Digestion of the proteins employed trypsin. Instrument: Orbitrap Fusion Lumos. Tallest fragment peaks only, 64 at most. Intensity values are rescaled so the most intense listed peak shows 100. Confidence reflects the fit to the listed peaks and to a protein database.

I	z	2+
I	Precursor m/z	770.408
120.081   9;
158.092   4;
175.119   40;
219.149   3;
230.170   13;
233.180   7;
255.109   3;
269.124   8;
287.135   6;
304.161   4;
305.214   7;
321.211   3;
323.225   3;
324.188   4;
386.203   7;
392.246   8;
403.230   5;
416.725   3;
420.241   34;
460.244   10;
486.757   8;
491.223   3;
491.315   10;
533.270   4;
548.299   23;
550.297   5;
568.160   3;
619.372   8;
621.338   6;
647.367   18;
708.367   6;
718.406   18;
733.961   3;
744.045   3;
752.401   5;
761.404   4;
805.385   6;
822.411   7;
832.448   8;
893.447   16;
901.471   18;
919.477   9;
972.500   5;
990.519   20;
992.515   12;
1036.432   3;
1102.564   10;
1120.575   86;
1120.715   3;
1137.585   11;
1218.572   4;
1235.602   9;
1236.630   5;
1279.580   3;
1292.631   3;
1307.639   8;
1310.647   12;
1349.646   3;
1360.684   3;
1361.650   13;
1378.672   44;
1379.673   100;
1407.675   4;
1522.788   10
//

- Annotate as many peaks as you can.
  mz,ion
175.119,y1
304.161,y2
403.230,y3
550.297,y4
621.338,y5
708.367,y6
822.411,y7
893.447,y8
992.515,y9
1120.575,y10
420.241,b1
548.299,b2
647.367,b3
718.406,b4
832.448,b5
919.477,b6
990.519,b7
1137.585,b8
158.092,y1-NH3
287.135,y2-NH3
386.203,y3-NH3
533.270,y4-NH3
805.385,y7-NH3
1102.564,y10-H2O
901.471,b6-H2O
972.500,b7-H2O
392.246,a1
619.372,a3
761.404,precursor-H2O++
120.081,immonium F
305.214,cleaved tag

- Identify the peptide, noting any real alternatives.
  [TMTpro]-DQVANSAFVER
ID confidence: secure, 99%

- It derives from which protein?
  Heat shock protein HSP 90-alpha (Hsp90aa1, P07901), residues 501 to 511.

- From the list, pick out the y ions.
  y1, y2, y3, y4, y5, y6, y7, y8, y9 and y10.

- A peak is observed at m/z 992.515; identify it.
  m/z 992.515 is identified as y9, representing the last 9 residues (VANSAFVER), charge 1+.

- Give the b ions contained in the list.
  b1, b2, b3, b4, b5, b6, b7 and b8.